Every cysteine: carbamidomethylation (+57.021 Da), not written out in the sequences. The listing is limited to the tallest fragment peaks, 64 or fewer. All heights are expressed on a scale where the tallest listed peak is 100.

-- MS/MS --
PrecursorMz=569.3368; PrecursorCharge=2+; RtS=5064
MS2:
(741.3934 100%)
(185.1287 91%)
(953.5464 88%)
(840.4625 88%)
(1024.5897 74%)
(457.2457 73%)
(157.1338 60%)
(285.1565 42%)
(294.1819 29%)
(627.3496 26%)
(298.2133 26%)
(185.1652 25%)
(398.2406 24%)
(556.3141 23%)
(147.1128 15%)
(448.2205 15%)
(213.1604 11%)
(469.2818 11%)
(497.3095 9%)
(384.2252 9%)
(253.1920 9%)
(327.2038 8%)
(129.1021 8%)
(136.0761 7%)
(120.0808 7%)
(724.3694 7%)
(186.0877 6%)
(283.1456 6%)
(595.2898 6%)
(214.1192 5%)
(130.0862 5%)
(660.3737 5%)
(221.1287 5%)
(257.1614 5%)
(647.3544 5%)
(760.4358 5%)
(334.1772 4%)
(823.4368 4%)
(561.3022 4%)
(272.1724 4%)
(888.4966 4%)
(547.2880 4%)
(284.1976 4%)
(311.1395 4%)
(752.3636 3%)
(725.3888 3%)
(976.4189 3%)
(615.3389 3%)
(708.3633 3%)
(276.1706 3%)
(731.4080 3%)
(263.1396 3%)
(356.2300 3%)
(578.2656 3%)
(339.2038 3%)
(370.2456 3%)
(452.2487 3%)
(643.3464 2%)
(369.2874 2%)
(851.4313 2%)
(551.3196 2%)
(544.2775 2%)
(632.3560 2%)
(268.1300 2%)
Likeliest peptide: IALVNAVYFK
Match probability: 99%
Formula: C56H88N12O13 | Error: -0.3 ppm | Intensity explained: 88% | Precursor neutral mass: 1136.659 Da | Order taken from the database: none
Assigned peaks:
Imm-F: 120.0808
y1-H2O: 129.1021
y1-NH3: 130.0862
Imm-Y: 136.0761
y1: 147.1128
a2: 157.1338
b2: 185.1287
int(LV-CO): 185.1652
int(NA): 186.0877
int(LV): 213.1604
int(VN): 214.1192
int(VY): 263.1396
y2-H2O: 276.1706
int(YF-CO): 283.1456
int(ALV): 284.1976
int(VNA): 285.1565
y2: 294.1819
b3: 298.2133
int(YF): 311.1395
int(LVN): 327.2038
int(AVY): 334.1772
int(VNAV): 384.2252
int(ALVN): 398.2406
int(NAVY): 448.2205
y3: 457.2457
y4: 556.3141
y5: 627.3496
y6-NH3: 724.3694
y6: 741.3934
y7-NH3: 823.4368
y7: 840.4625
y8: 953.5464
y9: 1024.5897

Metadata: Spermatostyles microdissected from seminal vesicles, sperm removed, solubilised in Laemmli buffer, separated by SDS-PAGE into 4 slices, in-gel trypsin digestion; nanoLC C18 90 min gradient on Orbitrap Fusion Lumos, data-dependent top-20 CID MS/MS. Protein cleavage by trypsin. The instrument in this experiment was Orbitrap Fusion Lumos.